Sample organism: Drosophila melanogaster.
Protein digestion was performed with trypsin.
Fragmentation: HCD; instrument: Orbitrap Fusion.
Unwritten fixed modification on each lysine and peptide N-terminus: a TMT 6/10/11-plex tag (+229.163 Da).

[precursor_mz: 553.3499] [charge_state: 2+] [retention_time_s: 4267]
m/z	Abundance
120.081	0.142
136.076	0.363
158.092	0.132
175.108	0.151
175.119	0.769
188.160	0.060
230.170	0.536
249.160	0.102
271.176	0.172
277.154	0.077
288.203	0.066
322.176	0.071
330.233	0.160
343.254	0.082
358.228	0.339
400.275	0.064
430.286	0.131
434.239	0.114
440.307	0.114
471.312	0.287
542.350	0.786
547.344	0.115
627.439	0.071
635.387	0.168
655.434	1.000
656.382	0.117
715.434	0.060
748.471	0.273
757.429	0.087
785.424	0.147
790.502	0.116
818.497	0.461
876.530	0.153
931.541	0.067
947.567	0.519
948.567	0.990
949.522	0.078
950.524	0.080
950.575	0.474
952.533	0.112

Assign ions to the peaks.
136.076 Y immonium; 158.092 y1-NH3; 175.119 y1; 230.170 whole tag; 249.160 internal LY-CO; 271.176 y2-NH3; 277.154 internal LY; 288.203 y2; 330.233 a1; 358.228 b1; 434.239 y3-NH3; 471.312 b2; 542.350 b3; 627.439 a4; 635.387 y5; 655.434 b4; 748.471 y6; 790.502 a5; 818.497 b5

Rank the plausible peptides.
#1 QLALYLR | 99%